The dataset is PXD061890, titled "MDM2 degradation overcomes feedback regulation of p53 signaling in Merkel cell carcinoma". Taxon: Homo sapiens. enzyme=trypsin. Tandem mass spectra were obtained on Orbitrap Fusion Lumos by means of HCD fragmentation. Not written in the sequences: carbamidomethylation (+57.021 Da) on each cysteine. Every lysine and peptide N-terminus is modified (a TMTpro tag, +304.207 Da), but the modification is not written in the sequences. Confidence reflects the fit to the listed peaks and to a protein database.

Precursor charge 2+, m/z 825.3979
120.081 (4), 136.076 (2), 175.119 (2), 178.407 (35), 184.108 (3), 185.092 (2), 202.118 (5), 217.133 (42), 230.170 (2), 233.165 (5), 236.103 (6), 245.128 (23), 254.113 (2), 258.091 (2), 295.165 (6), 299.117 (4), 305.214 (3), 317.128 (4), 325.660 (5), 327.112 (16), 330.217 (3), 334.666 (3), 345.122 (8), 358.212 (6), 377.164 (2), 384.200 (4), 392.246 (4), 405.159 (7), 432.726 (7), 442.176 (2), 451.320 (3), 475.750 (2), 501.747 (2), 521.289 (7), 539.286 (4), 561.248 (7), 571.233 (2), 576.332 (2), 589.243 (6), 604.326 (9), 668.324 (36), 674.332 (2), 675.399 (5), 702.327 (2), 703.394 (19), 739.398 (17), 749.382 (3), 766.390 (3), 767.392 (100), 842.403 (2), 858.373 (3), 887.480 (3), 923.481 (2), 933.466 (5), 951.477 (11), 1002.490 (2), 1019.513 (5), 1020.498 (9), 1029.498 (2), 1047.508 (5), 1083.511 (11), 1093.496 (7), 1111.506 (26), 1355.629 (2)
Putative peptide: SEM[Oxidation]VPSCPFIY
Confidence in the match: near certain
PTMs: oxidation on M3
Calculated monoisotopic mass: 1648.7802 Da
Precursor error: +0.7 ppm
Share of listed intensity explained: 74%
Bond coverage: 7 of 10
Protein match: Nuclear pore complex protein Nup85 (NUP85, Q9BW27)
Residues: 45-55
Taxon: Homo sapiens
Neutral mass: 1648.781 Da
Residues the ladder does not order: P5-S6, P8-F9, I10-Y11
Ion assignments:
120.081  F immonium
136.076  Y immonium
185.092  PS internal
217.133  PF-CO internal
245.128  PF internal
258.091  CP internal
295.165  y2
305.214  intact tag
327.112  PSC-H2O internal
345.122  PSC internal
358.212  PFI internal
392.246  b1
405.159  CPF internal
442.176  PSCP internal
521.289  b2
539.286  y4
589.243  PSCPF internal
604.326  b3-CH4SO
668.324  b3
702.327  PSCPFI internal
703.394  b4-CH4SO
739.398  a4
749.382  b4-H2O
767.392  b4
887.480  b6-CH4SO
923.481  a6
933.466  b6-H2O
951.477  b6
1047.508  b7-CH4SO
1083.511  a7
1093.496  b7-H2O
1111.506  b7
1355.629  b9